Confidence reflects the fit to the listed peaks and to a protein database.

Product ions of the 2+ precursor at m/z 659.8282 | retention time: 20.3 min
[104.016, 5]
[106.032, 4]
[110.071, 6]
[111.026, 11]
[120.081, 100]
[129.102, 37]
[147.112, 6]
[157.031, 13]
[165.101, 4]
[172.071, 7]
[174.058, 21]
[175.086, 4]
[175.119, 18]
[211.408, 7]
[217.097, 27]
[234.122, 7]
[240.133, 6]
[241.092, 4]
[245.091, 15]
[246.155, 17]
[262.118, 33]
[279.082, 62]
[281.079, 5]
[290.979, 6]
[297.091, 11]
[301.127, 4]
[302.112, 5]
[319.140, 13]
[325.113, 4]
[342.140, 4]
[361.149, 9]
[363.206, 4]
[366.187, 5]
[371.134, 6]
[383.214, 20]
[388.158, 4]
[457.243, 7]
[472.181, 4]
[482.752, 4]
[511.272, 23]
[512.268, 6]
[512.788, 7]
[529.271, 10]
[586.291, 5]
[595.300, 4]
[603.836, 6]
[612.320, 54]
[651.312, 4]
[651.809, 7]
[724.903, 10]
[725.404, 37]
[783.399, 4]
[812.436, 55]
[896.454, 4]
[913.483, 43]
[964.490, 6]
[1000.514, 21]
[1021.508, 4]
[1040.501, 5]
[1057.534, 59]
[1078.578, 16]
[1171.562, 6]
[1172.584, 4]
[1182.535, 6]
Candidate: FNGSTSLTQHAR
Certainty: confident
Modified residues: none; Chemical formula: C55H87N19O19; Error: -0.5 ppm; Backbone bonds with an ion: 11 of 11; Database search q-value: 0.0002; Measured neutral mass: 1317.642 Da; Order not shown by the fragments: none
Ion assignments:
120.081,immonium F
1057.534,y10
812.436,y7
612.320,y5
913.483,y8
725.404,y6
262.118,b2
511.272,y4
1000.514,y9
383.214,y3
175.119,y1
246.155,y2
245.091,b2-NH3
319.140,b3
529.271,y10 2+
172.071,internal-NG
457.243,y8 2+
234.122,a2
110.071,immonium H
366.187,y3-NH3
586.291,y11 2+
302.112,b3-NH3
1040.501,y10-NH3
388.158,b4-H2O
651.312,precursor-NH3 2+
896.454,y8-NH3
363.206,y6 2+
301.127,b3-H2O

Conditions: The proteins underwent trypsin digestion. The data come from Q Exactive HF.